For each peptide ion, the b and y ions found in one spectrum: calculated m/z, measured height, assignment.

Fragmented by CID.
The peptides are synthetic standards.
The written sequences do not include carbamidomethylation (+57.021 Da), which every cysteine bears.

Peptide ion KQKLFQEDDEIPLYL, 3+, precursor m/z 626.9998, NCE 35
249.674/0.3 = b4++
257.161/0.1 = b2+
295.165/9.1 = y2+
323.208/0.1 = b5++
385.256/0.1 = b3+
387.237/0.3 = b6++
408.249/0.3 = y3+
451.758/0.1 = b7++
498.340/0.3 = b4+
505.302/25.7 = y4+
509.272/0.7 = b8++
618.386/3.1 = y5+
631.307/0.4 = b10++
645.408/0.5 = b5+
687.849/66.5 = b11++
736.375/1.1 = b12++
773.467/0.1 = b6+
792.917/93.4 = b13++
862.456/0.2 = y7+
874.449/100.0 = b14++
902.509/0.1 = b7+
977.483/0.1 = y8+
1017.536/0.1 = b8+
1106.525/0.1 = y9+
1374.690/0.1 = b11+

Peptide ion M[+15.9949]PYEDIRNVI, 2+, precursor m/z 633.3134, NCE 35
231.170/0.6 = y2+
245.095/9.2 = b2+
345.213/0.4 = y3+
408.159/6.8 = b3+
461.210/1.6 = b7++
501.314/16.9 = y4+
511.269/5.4 = y8++
518.232/31.1 = b8++
537.201/11.8 = b4+
559.796/11.2 = y9++
567.766/100.0 = b9++
614.398/58.7 = y5+
652.228/22.5 = b5+
729.425/23.1 = y6+
765.312/4.8 = b6+
858.468/19.9 = y7+
921.413/4.1 = b7+
1021.531/20.1 = y8+
1035.456/5.5 = b8+
1118.584/3.8 = y9+
1134.525/1.5 = b9+

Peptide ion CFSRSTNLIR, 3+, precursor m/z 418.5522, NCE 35
144.605/1.0 = y2++
175.119/21.5 = y1+
201.147/4.2 = y3++
258.169/3.1 = y4++
276.123/7.4 = b4++
288.203/12.8 = y2+
308.106/7.8 = b2+
352.208/2.5 = y6++
370.163/7.4 = b6++
395.138/10.1 = b3+
401.287/71.9 = y3+
427.185/2.1 = b7++
430.259/5.8 = y7++
473.775/100.0 = y8++
483.727/2.9 = b8++
515.330/19.5 = y4+
540.269/6.9 = b9++
547.309/24.2 = y9++
551.240/2.2 = b4+
616.378/1.9 = y5+
638.271/0.8 = b5+
703.410/1.5 = y6+
739.319/1.6 = b6+
853.362/0.9 = b7+
966.446/0.2 = b8+

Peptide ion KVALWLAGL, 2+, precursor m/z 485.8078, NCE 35
132.102/0.1 = y1+
189.123/25.5 = y2+
228.171/2.3 = b2+
260.160/17.0 = y3+
299.208/7.5 = b3+
299.689/7.5 = b5++
356.231/1.4 = b6++
373.245/85.0 = y4+
391.750/2.5 = b7++
412.292/63.8 = b4+
420.261/7.0 = b8++
559.324/64.1 = y5+
598.371/100.0 = b5+
672.408/10.7 = y6+
711.455/33.5 = b6+
743.445/4.8 = y7+
782.492/55.6 = b7+
839.514/21.5 = b8+
842.513/0.5 = y8+

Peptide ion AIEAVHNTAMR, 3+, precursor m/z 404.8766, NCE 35
175.119/1.1 = y1+
185.128/100.0 = b2+
189.102/2.1 = y3++
296.647/0.4 = y5++
306.159/6.8 = y2+
311.171/2.2 = b6++
314.171/15.4 = b3+
365.177/16.7 = y6++
368.193/0.4 = b7++
377.197/5.6 = y3+
385.208/12.4 = b4+
414.711/38.0 = y7++
450.229/96.9 = y8++
454.235/5.4 = b9++
478.244/2.2 = y4+
484.277/50.8 = b5+
592.287/9.6 = y5+
621.336/2.3 = b6+
729.346/1.7 = y6+
735.378/0.6 = b7+
836.426/0.2 = b8+

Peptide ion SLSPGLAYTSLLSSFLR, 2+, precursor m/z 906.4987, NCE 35
288.155/1.1 = b3+
288.203/1.1 = y2+
385.208/1.4 = b4+
435.271/5.8 = y3+
442.230/2.4 = b5+
512.295/1.7 = y9++
522.303/17.9 = y4+
555.314/5.4 = b6+
609.336/14.9 = y5+
626.351/2.8 = b7+
629.346/2.3 = y11++
714.398/2.7 = y13++
722.420/16.7 = y6+
762.925/100.0 = y14++
789.414/9.4 = b8+
806.441/30.7 = y15++
835.504/8.2 = y7+
862.983/6.6 = y16++
890.462/5.8 = b9+
922.536/6.1 = y8+
977.494/3.0 = b10+
1023.583/15.7 = y9+
1090.578/5.1 = b11+
1186.647/19.8 = y10+
1203.662/5.2 = b12+
1257.684/14.6 = y11+
1290.694/10.8 = b13+
1370.768/2.2 = y12+
1377.726/2.3 = b14+
1427.789/1.7 = y13+
1524.794/3.3 = b15+
1524.842/3.3 = y14+
1611.874/0.7 = y15+
1637.879/2.6 = b16+

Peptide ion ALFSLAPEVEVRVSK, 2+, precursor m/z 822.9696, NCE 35
234.145/0.1 = y2+
332.197/1.1 = b3+
333.213/0.6 = y3+
408.751/0.2 = y7++
419.229/2.8 = b4+
473.272/0.6 = y8++
489.314/3.4 = y4+
521.798/2.6 = y9++
532.313/5.6 = b5+
557.317/4.7 = y10++
588.383/6.3 = y5+
603.350/7.8 = b6+
613.859/1.4 = y11++
657.375/7.8 = y12++
700.403/1.2 = b7+
717.425/5.7 = y6+
749.917/1.2 = b14++
787.451/0.7 = y14++
816.494/3.4 = y7+
829.445/0.2 = b8+
928.514/1.0 = b9+
945.536/1.8 = y8+
1042.589/100.0 = y9+
1057.556/1.1 = b10+
1113.626/34.5 = y10+
1156.625/0.8 = b11+
1226.710/4.1 = y11+
1312.726/1.4 = b12+
1313.742/4.7 = y12+
1411.794/2.0 = b13+
1460.811/0.9 = y13+
1498.826/1.1 = b14+

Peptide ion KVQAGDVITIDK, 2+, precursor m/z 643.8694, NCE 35
228.171/19.3 = b2+
262.140/41.5 = y2+
300.161/1.8 = b6++
356.229/10.4 = b3+
375.224/22.5 = y3+
402.229/1.6 = y7++
406.237/0.5 = b8++
427.266/15.3 = b4+
430.740/0.7 = y8++
466.258/0.2 = y9++
476.271/62.6 = y4+
484.288/3.5 = b5+
530.288/10.1 = y10++
579.822/10.9 = y11++
589.356/31.4 = y5+
599.315/53.8 = b6+
688.424/51.2 = y6+
698.383/18.1 = b7+
803.451/15.5 = y7+
811.467/46.1 = b8+
860.472/61.8 = y8+
912.515/31.0 = b9+
931.509/100.0 = y9+
1025.599/44.2 = b10+
1059.568/76.9 = y10+
1140.626/49.3 = b11+
1158.636/82.3 = y11+